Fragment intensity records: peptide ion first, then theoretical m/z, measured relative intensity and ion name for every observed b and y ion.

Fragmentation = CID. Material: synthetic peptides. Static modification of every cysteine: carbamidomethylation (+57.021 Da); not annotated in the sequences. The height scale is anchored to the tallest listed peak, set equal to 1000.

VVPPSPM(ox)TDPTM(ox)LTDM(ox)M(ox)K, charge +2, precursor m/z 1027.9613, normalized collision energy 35
928.893:1000 [y(16)++]
1115.478:55 [y(9)]
940.444:14 [b(9)]
1575.641:12 [y(13)]
788.324:12 [y(13)++]
441.184:10 [y(3)]
978.427:9 [y(17)++]
1759.726:7 [y(15)]
831.840:5 [y(14)++]
770.342:4 [y(6)]
1230.505:4 [y(10)]
657.258:4 [y(5)]
556.211:3 [y(4)]
825.417:3 [b(8)]
1761.774:3 [b(16)]
917.378:3 [y(7)]
1614.739:3 [b(15)]
880.367:2 [y(15)++]
724.370:2 [b(7)]
1499.712:2 [b(14)]
1856.778:2 [y(16)]
1398.664:2 [b(13)]
1285.580:2 [b(12)]
480.282:2 [b(5)]
1138.545:2 [b(11)]
1331.553:2 [y(11)]
1662.673:1 [y(14)]
393.250:1 [b(4)]
558.243:1 [y(9)++]
666.280:1 [y(11)++]
1478.588:1 [y(12)]
739.798:1 [y(12)++]
1908.810:1 [b(17)]
615.756:1 [y(10)++]
294.148:1 [y(2)]

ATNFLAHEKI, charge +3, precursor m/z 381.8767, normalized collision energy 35
486.269:1000 [y(8)++]
536.793:147 [y(9)++]
506.764:124 [b(9)++]
173.092:78 [b(2)]
429.248:71 [y(7)++]
355.713:58 [y(6)++]
299.171:19 [y(5)++]
597.336:16 [y(5)]
710.420:15 [y(6)]
132.102:13 [y(1)]
263.653:12 [y(4)++]
260.197:12 [y(2)]
389.239:12 [y(3)]
526.298:12 [y(4)]
434.203:8 [b(4)]
287.135:3 [b(3)]
547.287:3 [b(5)]
442.717:2 [b(8)++]
857.488:2 [y(7)]
618.325:1 [b(6)]
755.383:1 [b(7)]
884.426:1 [b(8)]
195.123:1 [y(3)++]
971.531:1 [y(8)]

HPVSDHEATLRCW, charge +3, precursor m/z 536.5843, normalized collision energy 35
735.361:1000 [y(5)]
735.843:1000 [y(12)++]
806.398:391 [y(6)]
401.678:307 [b(7)++]
437.196:165 [b(8)++]
337.156:156 [b(6)++]
634.313:144 [y(4)]
521.229:140 [y(3)]
687.317:120 [y(11)++]
935.440:106 [y(7)]
637.783:95 [y(10)++]
673.305:91 [b(6)]
235.119:86 [b(2)]
487.720:65 [b(9)++]
702.328:51 [b(12)++]
365.128:40 [y(2)]
622.313:37 [b(11)++]
368.184:35 [y(5)++]
1072.499:15 [y(8)]
205.097:14 [y(1)]
268.627:9 [b(5)++]
594.267:9 [y(9)++]
802.348:8 [b(7)]
403.703:7 [y(6)++]
1274.558:7 [y(10)]
421.219:7 [b(4)]
334.187:6 [b(3)]
544.262:5 [b(10)++]
873.385:3 [b(8)]
536.246:2 [b(5)]
536.753:2 [y(8)++]
1187.526:2 [y(9)]
211.113:1 [b(4)++]
974.433:1 [b(9)]
1087.517:1 [b(10)]

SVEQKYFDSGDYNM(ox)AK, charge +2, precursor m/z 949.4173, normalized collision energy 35
901.372:1000 [y(8)]
1326.531:730 [y(11)]
997.463:716 [b(8)]
1163.467:585 [y(10)]
642.292:368 [y(5)]
1256.543:360 [b(11)]
735.367:336 [b(6)]
1016.399:323 [y(9)]
791.846:274 [y(13)++]
856.367:244 [y(14)++]
882.436:213 [b(7)]
1454.626:150 [y(12)]
814.340:145 [y(7)]
572.304:110 [b(5)]
444.209:78 [b(4)]
1084.495:70 [b(9)]
757.319:55 [y(6)]
479.228:55 [y(4)]
1419.606:52 [b(12)]
727.816:52 [y(12)++]
876.365:49 [b(15)++]
1533.649:35 [b(13)]
316.150:31 [b(3)]
1141.516:27 [b(10)]
365.185:27 [y(3)]
1751.722:23 [b(15)]
840.846:17 [b(14)++]
767.328:15 [b(13)++]
1680.685:13 [b(14)]
1582.684:12 [y(13)]
1711.727:10 [y(14)]
582.237:8 [y(10)++]
571.262:7 [b(10)++]
499.235:2 [b(8)++]
710.307:2 [b(12)++]